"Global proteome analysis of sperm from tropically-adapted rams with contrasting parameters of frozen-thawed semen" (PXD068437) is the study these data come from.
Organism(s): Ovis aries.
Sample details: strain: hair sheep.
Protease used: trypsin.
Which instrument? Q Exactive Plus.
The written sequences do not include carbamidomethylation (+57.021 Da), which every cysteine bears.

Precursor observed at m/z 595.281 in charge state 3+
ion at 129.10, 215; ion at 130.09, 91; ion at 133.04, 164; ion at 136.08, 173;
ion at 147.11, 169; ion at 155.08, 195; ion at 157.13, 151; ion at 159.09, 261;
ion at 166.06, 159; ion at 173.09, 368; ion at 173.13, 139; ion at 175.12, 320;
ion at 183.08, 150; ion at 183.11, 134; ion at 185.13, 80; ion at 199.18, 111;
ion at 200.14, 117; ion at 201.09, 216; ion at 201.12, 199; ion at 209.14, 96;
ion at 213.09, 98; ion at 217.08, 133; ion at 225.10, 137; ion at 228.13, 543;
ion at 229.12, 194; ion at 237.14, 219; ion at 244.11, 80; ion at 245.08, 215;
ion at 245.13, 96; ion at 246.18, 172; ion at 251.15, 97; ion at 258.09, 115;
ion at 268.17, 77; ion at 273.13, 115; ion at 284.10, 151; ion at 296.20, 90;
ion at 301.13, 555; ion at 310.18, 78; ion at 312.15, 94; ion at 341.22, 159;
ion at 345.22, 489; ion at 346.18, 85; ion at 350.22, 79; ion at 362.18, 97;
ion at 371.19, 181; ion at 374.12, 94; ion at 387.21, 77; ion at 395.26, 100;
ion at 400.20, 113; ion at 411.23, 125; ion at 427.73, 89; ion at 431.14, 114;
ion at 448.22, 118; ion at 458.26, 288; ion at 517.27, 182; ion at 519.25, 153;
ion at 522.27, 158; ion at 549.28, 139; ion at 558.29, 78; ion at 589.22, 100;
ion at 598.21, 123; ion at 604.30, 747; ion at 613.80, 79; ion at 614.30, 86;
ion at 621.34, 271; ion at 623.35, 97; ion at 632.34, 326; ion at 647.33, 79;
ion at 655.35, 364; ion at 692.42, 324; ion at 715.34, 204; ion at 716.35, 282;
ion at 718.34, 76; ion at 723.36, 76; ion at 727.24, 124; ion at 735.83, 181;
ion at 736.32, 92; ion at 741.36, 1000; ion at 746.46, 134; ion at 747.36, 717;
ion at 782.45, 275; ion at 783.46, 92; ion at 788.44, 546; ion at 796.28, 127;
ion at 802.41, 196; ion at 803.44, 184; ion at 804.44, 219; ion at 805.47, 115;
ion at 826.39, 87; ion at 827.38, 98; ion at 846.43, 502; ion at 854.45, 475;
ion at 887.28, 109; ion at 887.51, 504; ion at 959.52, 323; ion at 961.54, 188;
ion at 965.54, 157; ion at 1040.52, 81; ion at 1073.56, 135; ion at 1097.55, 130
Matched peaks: 175.12: y1, 345.22: y3, 517.27: y5, 604.30: y6, 741.36: y7, 371.19: y7++, 854.45: y8, 427.73: y8++, 1040.52: y9, 1097.55: y10, 549.28: y10++, 613.80: y11++, 735.83: y13++, 201.09: b2, 723.36: y7-H2O, 362.18: y7-H2O++, 183.08: b2-H2O, 173.09: a2, 374.12: int(DEE), 431.14: int(DEEG), 159.09: immonium W, 614.30: y11++ 13C
What it could be:
1. EAIDEEGWLHSGDLGR	high, 99%
PTMs: none
Formula: C76H114N22O28
Theoretical neutral mass: 1782.8173 Da
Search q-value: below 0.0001
Neutral mass: 1782.821 Da